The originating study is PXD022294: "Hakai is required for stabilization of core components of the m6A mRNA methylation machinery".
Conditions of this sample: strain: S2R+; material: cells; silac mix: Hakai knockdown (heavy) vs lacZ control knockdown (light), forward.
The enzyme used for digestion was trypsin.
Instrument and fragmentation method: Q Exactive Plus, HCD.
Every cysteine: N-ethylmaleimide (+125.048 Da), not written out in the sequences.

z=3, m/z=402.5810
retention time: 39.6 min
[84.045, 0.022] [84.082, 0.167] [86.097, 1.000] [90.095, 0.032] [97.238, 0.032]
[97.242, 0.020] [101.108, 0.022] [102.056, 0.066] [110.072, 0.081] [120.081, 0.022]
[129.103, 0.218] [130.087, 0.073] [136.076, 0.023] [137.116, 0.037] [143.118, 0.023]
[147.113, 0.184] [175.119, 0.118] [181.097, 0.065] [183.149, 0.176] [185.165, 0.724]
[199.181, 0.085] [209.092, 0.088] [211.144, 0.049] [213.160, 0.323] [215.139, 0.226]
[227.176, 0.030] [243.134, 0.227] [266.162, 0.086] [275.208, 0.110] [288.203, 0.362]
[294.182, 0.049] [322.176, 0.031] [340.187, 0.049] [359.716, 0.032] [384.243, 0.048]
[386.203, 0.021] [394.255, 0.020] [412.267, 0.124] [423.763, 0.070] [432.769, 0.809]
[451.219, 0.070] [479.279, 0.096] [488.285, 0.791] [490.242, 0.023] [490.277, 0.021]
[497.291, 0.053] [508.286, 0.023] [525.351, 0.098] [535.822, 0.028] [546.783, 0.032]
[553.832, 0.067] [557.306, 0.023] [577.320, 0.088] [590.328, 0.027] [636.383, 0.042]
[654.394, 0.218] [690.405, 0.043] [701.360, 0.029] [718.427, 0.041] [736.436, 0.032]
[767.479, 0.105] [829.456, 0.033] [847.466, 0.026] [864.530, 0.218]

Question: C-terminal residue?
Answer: Lysine, written K.

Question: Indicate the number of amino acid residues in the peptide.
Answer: A total of 10 residues.

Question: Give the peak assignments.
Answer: immonium E-H2O 84.045 | immonium K-NH3 84.082 | immonium L/I 86.097 | immonium K 101.108 | immonium E 102.056 | immonium H 110.072 | y1-H2O+ 129.103 | y1-NH3+ 130.087 | y1+ 147.113 | int. PI-CO 183.149 | a2+ 185.165 | int. PI 211.144 | b2+ 213.160 | int. LE-CO 215.139 | int. LE 243.134 | int. HK 266.162 | y2+ 275.208 | int. LEP-H2O 322.176 | int. LEP 340.187 | y6++ 384.243 | y3-H2O+ 394.255 | y3+ 412.267 | y7-H2O++ 423.763 | y7++ 432.769 | y8-H2O++ 488.285 | y8++ 497.291 | int. EIHK 508.286 | y4+ 525.351 | y9++ 553.832 | int. PIEIH 590.328 | y5-H2O+ 636.383 | y5+ 654.394 | int. PIEIHK 718.427 | y6+ 767.479 | y7+ 864.530

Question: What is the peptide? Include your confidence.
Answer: VLEPIEIHKK
Confidence in the match: very strong, 99%
Not ruled out: none close

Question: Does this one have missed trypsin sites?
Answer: The missed-cleavage count is 1, with no cut after K9.

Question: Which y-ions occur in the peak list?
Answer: y1, y2, y3, y4, y5, y6, y7, y8 and y9.

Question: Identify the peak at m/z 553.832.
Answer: The ion y9++ gives the peak at m/z 553.832; it corresponds to the last 9 residues (LEPIEIHKK), charge 2+.

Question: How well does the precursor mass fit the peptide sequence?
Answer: We calculate m/z 402.5799, so the error is +2.7 ppm.